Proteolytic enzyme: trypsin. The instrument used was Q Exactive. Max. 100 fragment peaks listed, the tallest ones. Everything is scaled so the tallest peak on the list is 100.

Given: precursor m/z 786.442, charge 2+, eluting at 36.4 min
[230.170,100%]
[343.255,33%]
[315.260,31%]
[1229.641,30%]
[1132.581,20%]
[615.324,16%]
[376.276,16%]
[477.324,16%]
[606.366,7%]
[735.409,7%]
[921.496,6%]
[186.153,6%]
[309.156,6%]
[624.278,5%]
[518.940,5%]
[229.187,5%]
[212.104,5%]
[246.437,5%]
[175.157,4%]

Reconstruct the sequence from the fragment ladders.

The precursor ion (m/z 786.442, charge 2+) has a neutral mass of 1570.869 Da.

y-ion ladder, read starting at the C-terminus, from H2O plus a proton (19.018):
y1 376.276: +357.258 = K(+229.16)
y2 477.324: +101.048 = T
y3 606.366: +129.042 = E
y4 735.409: +129.043 = E
y5 921.496: +186.087 = W
y7 1132.581: +211.085 = a mass that would fit N + P
y8 1229.641: +97.060 = P
From the last y ion to the intact peptide (MH+): 342.24 = L/I with the terminal +229.16

Reading, N- to C-terminus: (tmt)-LP[211.085]WEETK(tmt) (unresolved stretches are given as masses). Each L may be isoleucine.

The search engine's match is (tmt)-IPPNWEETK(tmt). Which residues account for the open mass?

211.085: PN, 211.096 by calculation
The whole peptide comes to 1570.876 Da, against 1570.869 measured.

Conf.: 0.99
Ions assigned: y1 +K(tmt) = 376.276; y2 +T = 477.324; y3 +E = 606.366; y4 +E = 735.409; y5 +W = 921.496; y7 +PN = 1132.581; y8 +P = 1229.641; y8²⁺ = 615.324; b1 +(tmt)-I = 343.255; a1 = 315.260; int PN = 212.104; int PPN = 309.156; int PPNWE = 624.278; whole tag = 230.170